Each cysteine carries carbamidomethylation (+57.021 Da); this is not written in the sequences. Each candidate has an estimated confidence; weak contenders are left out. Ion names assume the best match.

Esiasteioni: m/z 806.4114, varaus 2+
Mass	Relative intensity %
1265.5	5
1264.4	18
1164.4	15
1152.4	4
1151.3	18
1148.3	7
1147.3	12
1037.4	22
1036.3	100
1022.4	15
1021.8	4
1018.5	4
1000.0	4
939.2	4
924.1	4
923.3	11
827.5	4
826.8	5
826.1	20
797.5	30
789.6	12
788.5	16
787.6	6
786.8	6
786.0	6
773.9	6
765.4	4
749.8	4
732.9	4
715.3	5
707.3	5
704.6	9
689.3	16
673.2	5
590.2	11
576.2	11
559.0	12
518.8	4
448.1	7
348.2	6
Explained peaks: 348.2 [y4]; 590.2 [y6 +EI]; 689.3 [y7 +V]; 826.1 [y8 +H]; 1036.3 [y10 +PI]; 518.8 [y10++]; 1164.4 [y11 +Q]; 732.9 [y14++ +GNE]; 448.1 [b4]; 576.2 [b5 +Q]; 673.2 [b6 +P]; 786.0 [b7 +I]; 923.3 [b8 +H]; 1022.4 [b9 +V]; 1151.3 [b10 +E]; 1264.4 [b11 +I]; 1018.5 [y10-H2O]; 559.0 [b5-NH3]; 704.6 [y13++ or b13++]; 797.5 [precursor-H2O++]; 924.1 [b8 iso1]; 1037.4 [y10 iso1]; 1152.4 [b10 iso1]; 1265.5 [b11 iso1]
Putative IDs:
* FGNEQPIHVEIGSGK	0.99
PTMs: none
Formula: C71H110N20O23
Theoretical neutral mass: 1610.8053 Da
Precursor error: +1.8 ppm
Explained intensity: 78%
Protein: tRNA (guanine-N(7)-)-methyltransferase (trmB, A0A2T5IQW2)

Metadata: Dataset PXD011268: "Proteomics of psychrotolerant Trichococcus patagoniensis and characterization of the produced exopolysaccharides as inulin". Species: Trichococcus patagoniensis. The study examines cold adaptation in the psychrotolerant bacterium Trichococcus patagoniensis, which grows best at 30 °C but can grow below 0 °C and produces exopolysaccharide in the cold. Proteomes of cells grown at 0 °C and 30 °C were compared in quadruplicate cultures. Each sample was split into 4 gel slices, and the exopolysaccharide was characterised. Sample details: strain: DSM 18806T; material: cells; treatment: growth at 30 °C; extract: French press lysate, in-gel tryptic digest; fraction: gel slice c. The sample was digested using trypsin. Fragmentation: CID; instrument: LTQ Orbitrap. The fragment scans are low resolution (about ±0.5 m/z).